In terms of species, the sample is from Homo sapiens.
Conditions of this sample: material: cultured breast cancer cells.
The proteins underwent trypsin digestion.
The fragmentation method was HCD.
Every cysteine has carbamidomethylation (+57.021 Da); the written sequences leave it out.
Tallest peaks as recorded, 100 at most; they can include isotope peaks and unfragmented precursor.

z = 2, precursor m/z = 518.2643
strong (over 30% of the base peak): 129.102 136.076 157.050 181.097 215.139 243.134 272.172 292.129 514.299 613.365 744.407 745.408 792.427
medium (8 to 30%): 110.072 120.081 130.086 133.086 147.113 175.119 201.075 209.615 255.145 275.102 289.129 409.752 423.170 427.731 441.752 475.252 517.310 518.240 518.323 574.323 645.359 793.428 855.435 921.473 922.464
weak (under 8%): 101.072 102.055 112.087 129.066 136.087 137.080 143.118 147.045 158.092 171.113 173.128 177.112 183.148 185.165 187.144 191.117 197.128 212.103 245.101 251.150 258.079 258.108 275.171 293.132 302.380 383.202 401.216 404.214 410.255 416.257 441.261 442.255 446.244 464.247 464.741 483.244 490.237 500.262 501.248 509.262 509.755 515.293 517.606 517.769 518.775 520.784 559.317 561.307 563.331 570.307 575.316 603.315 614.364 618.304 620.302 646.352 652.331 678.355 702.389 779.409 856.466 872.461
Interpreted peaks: y1 at 175.12; y2 at 272.17; y3 at 401.22; y4 at 514.30; y5 at 613.37; y6 at 744.41; y7 at 872.46; b2 at 292.13; b3 at 423.17; y1-17 at 158.09; y2-17 at 255.15; y3-18 at 383.20; y7-17 at 855.44; y7-18^2 at 427.73; b2-17 at 275.10; p-18^2 at 509.26; p-17^2 at 509.76; immonium Q at 101.07; immonium E at 102.06; immonium R-17 at 112.09; immonium Y at 136.08; immonium Y 13C at 137.08; b2 13C at 293.13; y5 13C at 614.36; y6 13C at 745.41
Potential peptides:
* YQMVLEPR: 90%
Modifications: none; Formula: C46H74N12O13S; Precursor error: -7.6 ppm; Matched intensity: 44%; From protein: Ephrin type-A receptor 1 (EPHA1, P21709); Organism: Homo sapiens; Observed mass: 1034.514 Da; Order taken from the database: none
Looks chimeric with: IEFAVAEGAK/2 at m/z 517.78, with y1 at 147.11; b2 at 243.13; y3 at 275.17; y4 at 404.21; y5 at 475.25; y6 at 574.32; y7 at 645.36; y8 at 792.43; y9 at 921.47